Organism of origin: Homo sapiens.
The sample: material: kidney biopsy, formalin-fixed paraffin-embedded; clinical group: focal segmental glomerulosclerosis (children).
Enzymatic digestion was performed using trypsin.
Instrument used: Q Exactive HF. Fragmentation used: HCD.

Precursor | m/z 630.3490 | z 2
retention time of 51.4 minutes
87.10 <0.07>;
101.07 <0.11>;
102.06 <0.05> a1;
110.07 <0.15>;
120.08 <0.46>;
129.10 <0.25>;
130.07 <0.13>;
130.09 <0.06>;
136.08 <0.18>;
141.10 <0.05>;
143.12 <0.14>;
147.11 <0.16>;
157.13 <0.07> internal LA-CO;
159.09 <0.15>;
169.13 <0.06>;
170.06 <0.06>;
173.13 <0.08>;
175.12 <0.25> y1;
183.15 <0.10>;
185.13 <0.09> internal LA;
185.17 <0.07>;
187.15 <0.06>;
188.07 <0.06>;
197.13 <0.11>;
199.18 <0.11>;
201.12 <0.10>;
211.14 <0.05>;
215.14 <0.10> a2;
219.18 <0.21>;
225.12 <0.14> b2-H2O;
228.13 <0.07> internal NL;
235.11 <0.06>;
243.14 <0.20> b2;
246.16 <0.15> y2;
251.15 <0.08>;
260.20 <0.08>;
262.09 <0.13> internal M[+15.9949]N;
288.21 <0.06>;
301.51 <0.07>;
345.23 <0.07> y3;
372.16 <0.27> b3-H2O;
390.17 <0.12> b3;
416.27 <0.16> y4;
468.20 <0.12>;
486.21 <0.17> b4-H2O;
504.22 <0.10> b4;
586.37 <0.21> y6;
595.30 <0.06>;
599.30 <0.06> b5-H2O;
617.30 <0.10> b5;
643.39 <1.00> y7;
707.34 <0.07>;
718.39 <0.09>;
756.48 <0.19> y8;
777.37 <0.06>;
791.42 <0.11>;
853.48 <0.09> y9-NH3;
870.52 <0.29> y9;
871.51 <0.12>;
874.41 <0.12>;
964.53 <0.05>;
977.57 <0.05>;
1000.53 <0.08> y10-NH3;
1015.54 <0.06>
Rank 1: [+27.9949]-TLM[+15.9949]NLGGLAVAR
Assignment confidence: more likely than not
Other candidates: T[+27.9949]LM[+15.9949]NLGGLAVAR [less likely]
Same sequence; the site is what is uncertain.
Precursor neutral mass: 1258.683 Da